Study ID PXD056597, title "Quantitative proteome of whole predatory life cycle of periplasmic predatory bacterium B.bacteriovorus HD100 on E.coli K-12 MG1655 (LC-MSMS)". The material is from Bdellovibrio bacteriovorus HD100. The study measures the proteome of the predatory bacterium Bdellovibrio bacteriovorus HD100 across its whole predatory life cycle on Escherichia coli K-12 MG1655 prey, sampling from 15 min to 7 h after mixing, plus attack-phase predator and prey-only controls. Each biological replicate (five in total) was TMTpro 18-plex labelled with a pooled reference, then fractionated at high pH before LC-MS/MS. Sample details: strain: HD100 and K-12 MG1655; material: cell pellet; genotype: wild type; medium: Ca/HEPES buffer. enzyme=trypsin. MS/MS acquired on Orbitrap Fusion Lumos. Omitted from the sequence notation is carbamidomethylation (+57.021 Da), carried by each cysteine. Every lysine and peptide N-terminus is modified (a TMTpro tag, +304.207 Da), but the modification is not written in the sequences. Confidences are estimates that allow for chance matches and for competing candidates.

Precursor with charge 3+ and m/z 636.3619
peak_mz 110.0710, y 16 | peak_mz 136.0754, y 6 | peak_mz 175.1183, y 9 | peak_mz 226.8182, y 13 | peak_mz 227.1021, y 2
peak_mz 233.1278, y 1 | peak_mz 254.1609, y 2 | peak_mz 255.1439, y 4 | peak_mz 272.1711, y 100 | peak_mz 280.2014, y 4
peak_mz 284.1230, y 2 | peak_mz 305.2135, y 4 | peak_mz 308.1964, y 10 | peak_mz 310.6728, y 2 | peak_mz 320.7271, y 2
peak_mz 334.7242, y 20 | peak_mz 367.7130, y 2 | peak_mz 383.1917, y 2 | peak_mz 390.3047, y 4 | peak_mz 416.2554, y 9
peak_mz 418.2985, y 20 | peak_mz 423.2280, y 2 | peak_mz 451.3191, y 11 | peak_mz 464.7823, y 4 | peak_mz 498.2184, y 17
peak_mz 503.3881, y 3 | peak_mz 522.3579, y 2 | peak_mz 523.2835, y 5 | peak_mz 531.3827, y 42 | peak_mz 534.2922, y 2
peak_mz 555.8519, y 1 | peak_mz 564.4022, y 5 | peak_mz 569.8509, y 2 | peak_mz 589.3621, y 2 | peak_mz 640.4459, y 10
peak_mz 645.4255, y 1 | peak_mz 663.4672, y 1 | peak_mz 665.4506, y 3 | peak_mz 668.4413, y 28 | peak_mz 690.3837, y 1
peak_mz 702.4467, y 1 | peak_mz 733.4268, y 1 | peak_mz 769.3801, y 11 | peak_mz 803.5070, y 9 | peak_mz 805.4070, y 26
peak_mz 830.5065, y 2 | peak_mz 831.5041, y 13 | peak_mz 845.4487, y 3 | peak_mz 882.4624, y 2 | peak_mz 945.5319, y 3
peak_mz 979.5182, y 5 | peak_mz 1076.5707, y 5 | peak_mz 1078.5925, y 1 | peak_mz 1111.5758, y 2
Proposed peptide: LLHYPPIPEGVDPR (prob. 0.99)
Monoisotopic mass: 1906.0637 Da; Precursor mass error: +0.1 ppm; Share of listed intensity explained: 79%; Bond coverage: 9 of 13; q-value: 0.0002; Taxon: Bdellovibrio bacteriovorus
Assignments: 272.1711: y2, 531.3827: b2, 668.4413: b3, 418.2985: b1, 334.7242: b3²⁺, 498.2184: internal PEGVD, 110.0710: imm(H), 831.5041: b4, 769.3801: y7, 308.1964: internal PPI, 640.4459: a3, 803.5070: a4, 416.2554: b4²⁺, 175.1183: y1, 136.0754: imm(Y), 1076.5707: y10, 979.5182: y9, 390.3047: a1, 464.7823: b5²⁺, 255.1439: y2-NH3, 305.2135: cleaved tag, 503.3881: a2, 383.1917: internal PEGV, 227.1021: internal PE, 254.1609: y2-H2O, 284.1230: internal PEG, 534.2922: internal PPIPE, 882.4624: y8, 569.8509: b7²⁺
Likely interfering peptide: INGLQDPTVTLK, charge 3, m/z 636.39; its peaks: 451.3191: y1, 564.4022: y2, 589.3621: b3, 665.4506: y3, 702.4467: b4, 830.5065: b5, 945.5319: b6